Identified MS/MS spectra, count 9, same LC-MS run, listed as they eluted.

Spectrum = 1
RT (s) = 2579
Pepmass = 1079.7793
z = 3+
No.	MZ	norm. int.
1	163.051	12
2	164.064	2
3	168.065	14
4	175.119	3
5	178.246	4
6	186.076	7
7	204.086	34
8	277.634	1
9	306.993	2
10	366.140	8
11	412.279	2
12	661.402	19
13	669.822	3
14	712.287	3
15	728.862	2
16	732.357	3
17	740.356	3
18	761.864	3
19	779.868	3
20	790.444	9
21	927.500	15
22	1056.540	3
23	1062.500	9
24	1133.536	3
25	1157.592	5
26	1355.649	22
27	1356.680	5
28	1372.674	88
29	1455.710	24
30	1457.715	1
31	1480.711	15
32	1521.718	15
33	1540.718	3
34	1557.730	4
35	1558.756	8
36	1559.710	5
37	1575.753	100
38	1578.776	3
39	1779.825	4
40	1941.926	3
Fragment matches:
175.119 y1
661.402 y5
790.444 y6
927.500 y7
1056.540 y8
1157.592 y9
712.287 b6
168.065 HexNAc-2H2O oxonium
186.076 HexNAc-H2O oxonium
204.086 HexNAc oxonium
366.140 HexHexNAc oxonium
1372.674 Y0
1575.753 Y1
Sequence: N(HexNAc2Hex9)TTEHEPYLLR - 0.90
Error: +1.1 ppm; Matched intensity: 65%; Protein match: Acid phosphatase (g.24730, A0A1B6F055); Observed mass: 3236.316 Da

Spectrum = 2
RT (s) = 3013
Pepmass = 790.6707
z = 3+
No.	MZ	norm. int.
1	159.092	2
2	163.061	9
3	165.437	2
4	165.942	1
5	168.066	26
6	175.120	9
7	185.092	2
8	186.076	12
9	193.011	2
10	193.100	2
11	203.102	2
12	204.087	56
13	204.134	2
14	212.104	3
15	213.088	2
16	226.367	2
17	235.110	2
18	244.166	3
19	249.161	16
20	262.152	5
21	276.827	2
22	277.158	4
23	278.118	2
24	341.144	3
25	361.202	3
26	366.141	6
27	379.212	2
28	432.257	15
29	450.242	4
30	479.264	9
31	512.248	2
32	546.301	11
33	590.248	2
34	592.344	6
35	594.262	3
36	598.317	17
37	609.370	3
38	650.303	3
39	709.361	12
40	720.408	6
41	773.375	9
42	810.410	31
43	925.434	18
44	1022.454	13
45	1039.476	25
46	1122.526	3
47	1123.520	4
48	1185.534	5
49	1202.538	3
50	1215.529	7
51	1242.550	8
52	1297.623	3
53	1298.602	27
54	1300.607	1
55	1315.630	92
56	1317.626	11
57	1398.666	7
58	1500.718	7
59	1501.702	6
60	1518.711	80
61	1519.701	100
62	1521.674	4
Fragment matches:
175.120 y1
262.152 y2
432.257 y4
546.301 y5
709.361 y6
810.410 y7
925.434 y8
1039.476 y9
1202.538 y10
277.158 b2
1022.454 y9-NH3
1185.534 y10-NH3
590.248 b5-NH3
1123.520 b10-H2O
249.161 a2
168.066 HexNAc-2H2O oxonium
186.076 HexNAc-H2O oxonium
204.087 HexNAc oxonium
366.141 HexHexNAc oxonium
1315.630 Y0
1518.711 Y1
Sequence: LYN(HexNAc2Hex4)DTYNGLSR - 0.90
Error: -0.1 ppm; Matched intensity: 60%; Observed mass: 2368.990 Da

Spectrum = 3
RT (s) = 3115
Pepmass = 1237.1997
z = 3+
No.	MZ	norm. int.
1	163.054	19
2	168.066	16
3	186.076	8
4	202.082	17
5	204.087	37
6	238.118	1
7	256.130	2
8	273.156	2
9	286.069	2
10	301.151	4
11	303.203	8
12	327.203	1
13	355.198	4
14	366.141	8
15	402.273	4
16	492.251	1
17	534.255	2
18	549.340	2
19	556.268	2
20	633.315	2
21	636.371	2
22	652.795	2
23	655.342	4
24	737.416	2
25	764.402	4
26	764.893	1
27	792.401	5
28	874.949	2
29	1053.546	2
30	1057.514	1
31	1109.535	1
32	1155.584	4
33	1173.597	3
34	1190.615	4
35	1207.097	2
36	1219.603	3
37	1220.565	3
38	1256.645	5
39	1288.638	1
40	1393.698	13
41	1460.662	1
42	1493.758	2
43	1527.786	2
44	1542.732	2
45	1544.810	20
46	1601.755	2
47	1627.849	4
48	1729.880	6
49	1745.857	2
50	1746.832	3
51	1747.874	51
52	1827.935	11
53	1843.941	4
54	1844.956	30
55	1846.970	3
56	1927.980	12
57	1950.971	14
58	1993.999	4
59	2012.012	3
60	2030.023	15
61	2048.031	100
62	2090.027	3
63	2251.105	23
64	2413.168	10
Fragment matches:
303.203 y3
402.273 y4
549.340 y5
636.371 y6
737.416 y7
1190.615 y11
1544.810 y15
202.082 b2
301.151 b3
556.268 b6
655.342 b7
792.401 b8
1173.597 y11-NH3
1527.786 y15-NH3
273.156 a3
764.402 a8
168.066 HexNAc-2H2O oxonium
186.076 HexNAc-H2O oxonium
204.087 HexNAc oxonium
366.141 HexHexNAc oxonium
1844.956 Y0
2048.031 Y1
2251.105 Y2
2413.168 Y3
238.118 internal PSA-H2O
256.130 internal PSA
355.198 internal VPSA
Sequence: SNVPSAVHTN(HexNAc2Hex9)TTSFVGVK - 0.90
Error: +0.1 ppm; Matched intensity: 60%; Protein match: DE-cadherin (g.38283, A0A1B6ELT3); Observed mass: 3708.577 Da

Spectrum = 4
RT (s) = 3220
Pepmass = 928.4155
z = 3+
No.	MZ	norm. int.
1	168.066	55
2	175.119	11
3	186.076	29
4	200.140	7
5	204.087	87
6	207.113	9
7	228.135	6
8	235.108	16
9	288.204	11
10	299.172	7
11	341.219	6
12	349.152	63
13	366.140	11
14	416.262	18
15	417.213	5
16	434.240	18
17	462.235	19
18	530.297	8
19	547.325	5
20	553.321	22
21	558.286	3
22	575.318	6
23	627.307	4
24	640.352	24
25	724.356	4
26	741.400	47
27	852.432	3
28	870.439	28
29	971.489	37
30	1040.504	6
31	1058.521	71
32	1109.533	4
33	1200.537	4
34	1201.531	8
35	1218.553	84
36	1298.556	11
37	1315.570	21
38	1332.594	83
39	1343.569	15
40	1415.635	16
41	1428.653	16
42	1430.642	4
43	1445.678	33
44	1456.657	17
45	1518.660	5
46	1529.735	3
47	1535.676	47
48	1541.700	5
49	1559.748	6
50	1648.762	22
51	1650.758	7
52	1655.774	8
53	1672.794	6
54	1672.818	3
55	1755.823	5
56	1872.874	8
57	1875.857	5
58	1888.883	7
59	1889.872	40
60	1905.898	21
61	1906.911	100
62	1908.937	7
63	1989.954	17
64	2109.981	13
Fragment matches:
175.119 y1
288.204 y2
416.262 y3
553.321 y4
640.352 y5
741.400 y6
870.439 y7
971.489 y8
1058.521 y9
1218.553 y10
1332.594 y11
1445.678 y12
1672.818 y14
235.108 b2
349.152 b3
462.235 b4
575.318 b5
852.432 y7-H2O
1040.504 y9-H2O
1200.537 y10-H2O
1201.531 y10-NH3
1315.570 y11-NH3
1428.653 y12-NH3
1655.774 y14-NH3
207.113 a2
434.240 a4
547.325 a5
168.066 HexNAc-2H2O oxonium
186.076 HexNAc-H2O oxonium
204.087 HexNAc oxonium
366.140 HexHexNAc oxonium
1906.911 Y0
2109.981 Y1
200.140 internal NL-CO
228.135 internal NL
299.172 internal ANL
341.219 internal NLL
Sequence: YANLLNC(cam)STETSHQIR with an N-glycan of about 876 Da, composition not settled - 0.90
Observed mass: 2782.225 Da

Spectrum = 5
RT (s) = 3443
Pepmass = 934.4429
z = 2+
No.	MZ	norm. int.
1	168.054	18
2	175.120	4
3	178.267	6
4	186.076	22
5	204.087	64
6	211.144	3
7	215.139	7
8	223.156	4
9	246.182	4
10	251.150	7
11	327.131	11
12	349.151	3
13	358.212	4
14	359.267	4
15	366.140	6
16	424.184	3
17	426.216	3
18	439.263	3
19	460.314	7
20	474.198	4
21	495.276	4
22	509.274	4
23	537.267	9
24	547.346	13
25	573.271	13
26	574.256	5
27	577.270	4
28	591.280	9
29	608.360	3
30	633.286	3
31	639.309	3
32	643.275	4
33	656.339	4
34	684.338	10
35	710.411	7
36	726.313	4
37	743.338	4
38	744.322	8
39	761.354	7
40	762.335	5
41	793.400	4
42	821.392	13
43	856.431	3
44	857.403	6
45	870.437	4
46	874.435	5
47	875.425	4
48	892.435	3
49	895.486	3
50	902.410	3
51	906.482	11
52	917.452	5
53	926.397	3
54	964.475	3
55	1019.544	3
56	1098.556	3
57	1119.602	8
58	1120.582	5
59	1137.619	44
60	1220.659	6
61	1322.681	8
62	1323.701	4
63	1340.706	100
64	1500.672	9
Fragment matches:
246.182 y2
359.267 y3
460.314 y4
547.346 y5
710.411 y6
895.486 y8
591.280 b5
892.435 b8
573.271 b5-H2O
574.256 b5-NH3
761.354 b7-H2O
762.335 b7-NH3
874.435 b8-H2O
875.425 b8-NH3
215.139 a2
186.076 HexNAc-H2O oxonium
204.087 HexNAc oxonium
366.140 HexHexNAc oxonium
1137.619 Y0
1340.706 Y1
349.151 internal ANY
Sequence: EIAN(HexNAc2Hex2)YSTIVK - 0.90
Error: -0.5 ppm; Matched intensity: 58%; Protein match: Carboxypeptidase Q (g.36061, A0A1B6EJX9); Observed mass: 1866.871 Da

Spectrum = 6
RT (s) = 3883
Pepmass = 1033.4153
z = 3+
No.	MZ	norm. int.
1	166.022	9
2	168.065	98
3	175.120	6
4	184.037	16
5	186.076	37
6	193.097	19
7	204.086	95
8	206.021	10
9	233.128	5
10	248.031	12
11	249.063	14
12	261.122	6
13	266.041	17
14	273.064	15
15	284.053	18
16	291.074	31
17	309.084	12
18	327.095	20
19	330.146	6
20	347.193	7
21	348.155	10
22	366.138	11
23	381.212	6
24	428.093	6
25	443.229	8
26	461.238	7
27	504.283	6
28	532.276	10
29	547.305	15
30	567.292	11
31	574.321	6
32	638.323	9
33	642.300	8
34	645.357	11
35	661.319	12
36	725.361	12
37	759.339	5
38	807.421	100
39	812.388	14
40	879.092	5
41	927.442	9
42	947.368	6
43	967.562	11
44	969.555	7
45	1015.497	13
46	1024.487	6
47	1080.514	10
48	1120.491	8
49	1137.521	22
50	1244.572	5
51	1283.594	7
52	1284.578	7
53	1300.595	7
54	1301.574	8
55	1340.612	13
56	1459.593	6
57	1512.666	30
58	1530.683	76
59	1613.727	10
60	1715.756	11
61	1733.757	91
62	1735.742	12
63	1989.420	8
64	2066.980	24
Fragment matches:
381.212 y3
567.292 y4
638.323 y5
725.361 y6
812.388 y7
1080.514 y10
1137.521 y11
1300.595 y12
1120.491 y11-NH3
947.368 b10-NH3
168.065 HexNAc-2H2O oxonium
186.076 HexNAc-H2O oxonium
204.086 HexNAc oxonium
366.138 HexHexNAc oxonium
1530.683 Y0
1733.757 Y1
Sequence: ETYGPGNSSAWSFK with an N-glycan of about 1566 Da, composition not settled, taking the precursor as the M+2 isotope peak - 0.90
Observed mass: 3097.224 Da

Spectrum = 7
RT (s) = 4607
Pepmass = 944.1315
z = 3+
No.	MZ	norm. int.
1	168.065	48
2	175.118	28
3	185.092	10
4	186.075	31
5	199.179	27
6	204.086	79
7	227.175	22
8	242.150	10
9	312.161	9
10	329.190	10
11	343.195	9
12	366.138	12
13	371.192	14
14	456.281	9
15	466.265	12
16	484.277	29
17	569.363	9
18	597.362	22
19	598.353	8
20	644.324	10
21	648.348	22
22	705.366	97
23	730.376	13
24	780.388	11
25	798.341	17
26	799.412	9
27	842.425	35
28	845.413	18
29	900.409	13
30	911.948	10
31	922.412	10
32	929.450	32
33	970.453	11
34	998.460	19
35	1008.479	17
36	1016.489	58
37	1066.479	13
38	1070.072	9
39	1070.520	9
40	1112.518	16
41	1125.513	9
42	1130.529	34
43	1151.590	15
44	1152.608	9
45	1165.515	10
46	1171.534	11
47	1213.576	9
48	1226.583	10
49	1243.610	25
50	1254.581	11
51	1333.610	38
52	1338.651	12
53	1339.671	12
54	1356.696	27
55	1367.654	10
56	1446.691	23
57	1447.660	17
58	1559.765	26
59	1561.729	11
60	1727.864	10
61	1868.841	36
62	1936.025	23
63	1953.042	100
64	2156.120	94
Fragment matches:
175.118 y1
648.348 y5
705.366 y6
842.425 y7
929.450 y8
1016.489 y9
1130.529 y10
1243.610 y11
1356.696 y12
799.412 y15^2+
227.175 b2
484.277 b5
597.362 b6
998.460 y9-H2O
1112.518 y10-H2O
1226.583 y11-NH3
1339.671 y12-NH3
466.265 b5-H2O
199.179 a2
456.281 a5
569.363 a6
168.065 HexNAc-2H2O oxonium
186.075 HexNAc-H2O oxonium
204.086 HexNAc oxonium
366.138 HexHexNAc oxonium
1151.590 Y1+Fuc^2+
1953.042 Y0
2156.120 Y1
242.150 internal AGI
371.192 internal LEAG
Sequence: LLEAGILLN(HexNAc2Hex2Fuc1)SSHGPTFQR as its M+1 isotope - 0.90
Matched intensity: 67%; Protein match: Uncharacterized protein (g.28072, A0A1B6F1R4); Observed mass: 2829.373 Da (M+1 peak)

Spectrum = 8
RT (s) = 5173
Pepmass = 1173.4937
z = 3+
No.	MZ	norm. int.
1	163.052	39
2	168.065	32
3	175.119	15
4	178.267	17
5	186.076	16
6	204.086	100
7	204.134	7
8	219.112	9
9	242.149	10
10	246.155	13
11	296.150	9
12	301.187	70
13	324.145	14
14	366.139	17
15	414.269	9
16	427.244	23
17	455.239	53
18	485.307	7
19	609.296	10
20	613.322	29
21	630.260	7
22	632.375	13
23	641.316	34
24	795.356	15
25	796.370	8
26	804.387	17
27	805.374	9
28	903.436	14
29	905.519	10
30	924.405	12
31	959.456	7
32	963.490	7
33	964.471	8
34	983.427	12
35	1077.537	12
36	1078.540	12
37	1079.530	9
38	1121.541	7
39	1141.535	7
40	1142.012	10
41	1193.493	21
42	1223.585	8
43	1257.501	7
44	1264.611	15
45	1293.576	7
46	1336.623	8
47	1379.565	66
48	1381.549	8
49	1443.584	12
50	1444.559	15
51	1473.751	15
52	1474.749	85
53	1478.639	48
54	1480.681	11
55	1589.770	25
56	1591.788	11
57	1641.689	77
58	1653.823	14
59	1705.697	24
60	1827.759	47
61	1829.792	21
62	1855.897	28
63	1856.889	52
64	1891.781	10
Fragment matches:
204.134 y2
301.187 y3
414.269 y4
485.307 y5
632.375 y6
1336.623 b12-NH3
168.065 HexNAc-2H2O oxonium
186.076 HexNAc-H2O oxonium
204.086 HexNAc oxonium
366.139 HexHexNAc oxonium
1653.823 Y0
1856.889 Y1
Sequence: FTEAWN(HexNAc2Hex9)SSVFALPGK - 0.90
Error: +1.5 ppm; Matched intensity: 25%; Protein match: Polycystin domain-containing protein (g.19943, A0A1B6GVF8); Observed mass: 3517.459 Da

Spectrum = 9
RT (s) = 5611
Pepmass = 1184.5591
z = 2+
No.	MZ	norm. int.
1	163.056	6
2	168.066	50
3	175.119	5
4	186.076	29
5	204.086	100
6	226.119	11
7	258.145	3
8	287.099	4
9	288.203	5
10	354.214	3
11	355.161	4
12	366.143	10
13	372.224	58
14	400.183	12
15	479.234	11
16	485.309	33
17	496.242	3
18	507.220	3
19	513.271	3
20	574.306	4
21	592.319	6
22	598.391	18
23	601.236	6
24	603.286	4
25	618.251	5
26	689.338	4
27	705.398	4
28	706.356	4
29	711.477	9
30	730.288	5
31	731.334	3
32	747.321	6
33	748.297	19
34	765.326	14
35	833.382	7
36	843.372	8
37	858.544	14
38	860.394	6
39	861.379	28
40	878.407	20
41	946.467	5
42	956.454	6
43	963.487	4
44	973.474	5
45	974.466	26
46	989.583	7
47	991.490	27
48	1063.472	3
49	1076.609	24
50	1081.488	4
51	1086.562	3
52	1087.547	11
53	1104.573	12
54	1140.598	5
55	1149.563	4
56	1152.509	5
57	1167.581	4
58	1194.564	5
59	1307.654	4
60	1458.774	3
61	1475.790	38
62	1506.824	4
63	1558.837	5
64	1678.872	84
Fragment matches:
372.224 y3
485.309 y4
598.391 y5
711.477 y6
858.544 y7
989.583 y8
1076.609 y9
287.099 b3
400.183 b4
618.251 b6
765.326 b7
878.407 b8
991.490 b9
1104.573 b10
258.145 y2-NH3
354.214 y3-H2O
747.321 b7-H2O
748.297 b7-NH3
860.394 b8-H2O
861.379 b8-NH3
973.474 b9-H2O
974.466 b9-NH3
1086.562 b10-H2O
1087.547 b10-NH3
168.066 HexNAc-2H2O oxonium
186.076 HexNAc-H2O oxonium
204.086 HexNAc oxonium
366.143 HexHexNAc oxonium
1475.790 Y0
1678.872 Y1
226.119 internal PQ
479.234 internal ISMF
Sequence: GDN(HexNAc2Hex3)ISMFIILPQK - 0.90
Error: +0.4 ppm; Matched intensity: 83%; Observed mass: 2367.104 Da

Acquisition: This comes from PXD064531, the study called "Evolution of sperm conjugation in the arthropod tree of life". The study traces how sperm conjugation evolved across arthropods and uses comparative proteomics of spermatostyles (sperm conjugate structures) from true bugs to test for molecular convergence with beetles. Spermatostyles pooled from several males were prepared in two replicate samples per species, each split into four gel slices. Sample details: organism: Cuerna striata; material: spermatostyles (pooled from several males); extract: SDS-PAGE gel slice, in-gel tryptic digest; fraction: gel slice 3. Proteins were subjected to digestion with trypsin. Source instrument: Orbitrap Fusion Lumos.